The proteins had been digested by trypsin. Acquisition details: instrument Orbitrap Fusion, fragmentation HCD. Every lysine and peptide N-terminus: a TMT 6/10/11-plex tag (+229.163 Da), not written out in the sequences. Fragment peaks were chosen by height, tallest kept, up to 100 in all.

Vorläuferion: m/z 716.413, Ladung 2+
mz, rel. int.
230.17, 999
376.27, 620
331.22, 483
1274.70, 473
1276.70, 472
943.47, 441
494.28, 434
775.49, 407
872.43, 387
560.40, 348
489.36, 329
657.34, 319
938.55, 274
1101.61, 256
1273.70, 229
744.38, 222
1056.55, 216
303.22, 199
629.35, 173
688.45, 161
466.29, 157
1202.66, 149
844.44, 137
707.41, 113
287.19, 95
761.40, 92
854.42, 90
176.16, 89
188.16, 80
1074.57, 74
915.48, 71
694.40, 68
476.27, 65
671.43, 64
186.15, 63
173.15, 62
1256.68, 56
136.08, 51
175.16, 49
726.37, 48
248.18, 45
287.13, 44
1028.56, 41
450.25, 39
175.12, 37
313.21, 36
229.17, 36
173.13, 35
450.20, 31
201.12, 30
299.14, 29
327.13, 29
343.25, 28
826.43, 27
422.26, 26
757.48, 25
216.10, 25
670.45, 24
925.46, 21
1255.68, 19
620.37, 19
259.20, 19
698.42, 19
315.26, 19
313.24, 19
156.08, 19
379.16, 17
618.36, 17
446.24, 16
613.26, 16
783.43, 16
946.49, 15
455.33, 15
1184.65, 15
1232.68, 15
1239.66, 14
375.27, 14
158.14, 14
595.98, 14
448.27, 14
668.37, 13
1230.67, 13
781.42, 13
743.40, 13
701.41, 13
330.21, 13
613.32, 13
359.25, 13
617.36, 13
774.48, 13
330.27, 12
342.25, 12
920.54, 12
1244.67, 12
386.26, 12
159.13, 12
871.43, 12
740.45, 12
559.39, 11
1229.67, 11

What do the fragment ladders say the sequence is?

Precursor: m/z 716.413; charge: 2+; neutral mass: 1430.811 Da.

The y series goes from the C-terminus, and its starting value is water plus a proton (19.018):
y1 376.27: +357.25 = K(+229.16)
y2 489.36: +113.09 = L/I
y3 560.40: +71.04 = A
y4 688.45: +128.05 = Q
y5 775.49: +87.04 = S
y6 938.55: +163.06 = Y
y7 1101.61: +163.06 = Y
From the last y ion to the whole peptide (MH+): 330.21 = T with the terminal +229.16

b ladder, starting at 1.007 for a proton, read from the N-terminus:
b1 331.22: +330.21 = T with the terminal +229.16
b2 494.28: +163.06 = Y
b3 657.34: +163.06 = Y
b4 744.38: +87.04 = S
b5 872.43: +128.05 = Q
b6 943.47: +71.04 = A
b7 1056.55: +113.08 = L/I
Delta (MH+ - H2O - last b): 357.26 = K(+229.16)

The spectrum matches TYYSQALK, whose calculated mass is 1430.818 Da. Caveat: nothing in these steps tells L from I.

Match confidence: very strong
Ion assignments: 136.08: immonium Y, 216.10: internal SQ, 230.17: whole tag, 287.13: internal SQA, 299.14: internal YY-CO, 303.22: a1, 327.13: internal YY, 331.22: b1, 359.25: y1-NH3, 376.27: y1, 379.16: internal YSQ, 450.20: internal YSQA, 466.29: a2, 476.27: b2-H2O, 489.36: y2, 494.28: b2, 560.40: y3, 629.35: a3, 657.34: b3, 670.45: y4-H2O, 671.43: y4-NH3, 688.45: y4, 707.41: precursor-H2O(2+), 726.37: b4-H2O, 744.38: b4, 757.48: y5-H2O, 775.49: y5, 844.44: a5, 854.42: b5-H2O, 872.43: b5, 915.48: a6, 920.54: y6-H2O, 925.46: b6-H2O, 938.55: y6, 943.47: b6, 1028.56: a7, 1056.55: b7, 1101.61: y7